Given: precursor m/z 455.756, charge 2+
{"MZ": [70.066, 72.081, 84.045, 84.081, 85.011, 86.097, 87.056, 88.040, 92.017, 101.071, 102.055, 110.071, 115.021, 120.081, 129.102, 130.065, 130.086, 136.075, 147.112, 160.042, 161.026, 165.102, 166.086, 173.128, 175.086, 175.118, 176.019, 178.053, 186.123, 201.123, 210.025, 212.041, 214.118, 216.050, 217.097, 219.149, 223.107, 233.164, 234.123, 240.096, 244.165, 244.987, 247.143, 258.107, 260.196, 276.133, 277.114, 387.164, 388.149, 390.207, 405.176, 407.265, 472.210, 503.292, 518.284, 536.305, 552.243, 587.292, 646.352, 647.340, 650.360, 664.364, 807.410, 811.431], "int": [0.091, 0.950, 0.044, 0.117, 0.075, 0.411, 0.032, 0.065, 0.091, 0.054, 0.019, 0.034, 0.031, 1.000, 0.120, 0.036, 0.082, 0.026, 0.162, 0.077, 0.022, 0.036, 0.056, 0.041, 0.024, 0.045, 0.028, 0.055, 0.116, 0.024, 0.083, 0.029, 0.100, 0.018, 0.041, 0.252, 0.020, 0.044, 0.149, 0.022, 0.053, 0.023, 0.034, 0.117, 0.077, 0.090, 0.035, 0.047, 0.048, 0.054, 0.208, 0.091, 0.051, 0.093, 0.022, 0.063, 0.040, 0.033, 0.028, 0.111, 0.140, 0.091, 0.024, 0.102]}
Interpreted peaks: V immonium = 72.081 | E-H2O immonium = 84.045 | K-NH3 immonium = 84.081 | L/I immonium = 86.097 | Q immonium = 101.071 | E immonium = 102.055 | F immonium = 120.081 | y1-H2O = 129.102 | y1-NH3 = 130.086 | y1 = 147.112 | a2 = 219.149 | int. QE-H2O = 240.096 | b2 = 247.143 | int. QE = 258.107 | y2 = 260.196 | int. FQ = 276.133 | int. FQE-H2O = 387.164 | int. FQE = 405.176 | y3 = 407.265 | y4 = 536.305 | int. FQEF = 552.243 | y5-H2O = 646.352 | y5-NH3 = 647.340 | y5 = 664.364 | y6 = 811.431
Suggested sequence: VFQEFIK
Probability correct: 0.95
Theoretical neutral mass: 909.4960 Da
Matched intensity: 68%
Backbone bonds with an ion: 6 of 6
Residues whose order the peaks leave open: none

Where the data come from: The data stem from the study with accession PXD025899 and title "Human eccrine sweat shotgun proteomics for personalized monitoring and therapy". Sample organism: Homo sapiens. Cleaved with trypsin. The spectra were recorded on Q Exactive Plus. Note that fragments of known charge are reported as if singly charged.